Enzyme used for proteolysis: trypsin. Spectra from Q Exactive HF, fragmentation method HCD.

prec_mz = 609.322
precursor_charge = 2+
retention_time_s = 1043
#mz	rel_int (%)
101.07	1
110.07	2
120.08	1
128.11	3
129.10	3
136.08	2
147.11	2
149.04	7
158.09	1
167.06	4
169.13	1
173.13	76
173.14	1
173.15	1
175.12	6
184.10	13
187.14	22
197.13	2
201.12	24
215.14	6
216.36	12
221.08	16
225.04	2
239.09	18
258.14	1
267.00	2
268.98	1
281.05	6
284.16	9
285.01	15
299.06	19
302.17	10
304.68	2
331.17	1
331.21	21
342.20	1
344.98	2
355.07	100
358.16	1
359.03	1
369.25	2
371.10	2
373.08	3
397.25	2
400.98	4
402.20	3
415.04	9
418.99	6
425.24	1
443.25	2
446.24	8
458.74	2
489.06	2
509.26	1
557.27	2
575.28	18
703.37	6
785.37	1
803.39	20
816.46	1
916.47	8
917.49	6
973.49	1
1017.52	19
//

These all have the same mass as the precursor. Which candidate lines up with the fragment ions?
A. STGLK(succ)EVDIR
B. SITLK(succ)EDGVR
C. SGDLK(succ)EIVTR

B (SITLK(succ)EDGVR).

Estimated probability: 0.90
Peak labels: y1+ at 175.12, y3+ at 331.21, y4+ at 446.24, y5+ at 575.28, y6+ at 803.39, y6++ at 402.20, y7+ at 916.47, y7++ at 458.74, y8+ at 1017.52, y8++ at 509.26, b2+ at 201.12, b3+ at 302.17, y1-NH3+ at 158.09, y5-H2O+ at 557.27, b3-H2O+ at 284.16, b4-H2O+ at 397.25, a2+ at 173.13, internal IT-CO at 187.14, internal IT-H2O at 197.13, internal IT at 215.14, internal LK(succ) at 342.20, internal K(succ)E at 358.16, internal TLK(succ)-H2O at 425.24, internal TLK(succ) at 443.25